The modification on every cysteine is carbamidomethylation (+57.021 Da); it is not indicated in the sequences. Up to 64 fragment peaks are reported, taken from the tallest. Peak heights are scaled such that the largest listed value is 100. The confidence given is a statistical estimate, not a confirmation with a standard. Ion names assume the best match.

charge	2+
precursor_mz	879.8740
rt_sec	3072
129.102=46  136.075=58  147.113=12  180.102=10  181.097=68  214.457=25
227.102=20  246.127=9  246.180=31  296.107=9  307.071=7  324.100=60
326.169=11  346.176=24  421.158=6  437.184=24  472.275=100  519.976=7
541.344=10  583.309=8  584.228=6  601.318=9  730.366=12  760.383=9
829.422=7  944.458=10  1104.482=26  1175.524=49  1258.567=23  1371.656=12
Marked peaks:
y1-H2O	129.10
imm. Y	136.08
y1	147.11
int EP	227.10
y2	246.18
a2	296.11
b2	324.10
int PEV	326.17
int CLM(+15.99)	421.16
b3	437.18
y4	472.28
y5-H2O	583.31
y5	601.32
y6	730.37
y7	829.42
y8	944.46
y9	1104.48
y10	1175.52
y11-CH4SO	1258.57
Likeliest peptide: YCLM(+15.99)ACDVEEPEVK
P(correct): 99%
Formula: C73H115N17O27S3
Precursor mass error: +1.4 ppm
Cleavages seen: 11 of 13
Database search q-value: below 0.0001
Protein: Ras GTPase-activating-like protein IQGAP1 (DPMN_106592, A0A9D4K591)
Location: 1387-1400
Precursor neutral mass: 1757.733 Da

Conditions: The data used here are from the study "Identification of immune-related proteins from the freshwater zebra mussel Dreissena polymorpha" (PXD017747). Derived from Dreissena polymorpha. The study looks for immune proteins of the zebra mussel Dreissena polymorpha by exposing pooled hemolymph ex vivo for 4 h to the protozoan Cryptosporidium parvum or to RNA poly I:C (a virus mimic), against unexposed controls. Hemocytes and plasma were analysed separately by label-free shotgun proteomics, with five replicates per condition and compartment. Proteolysis: trypsin. Mass spectrometer used: Q Exactive HF.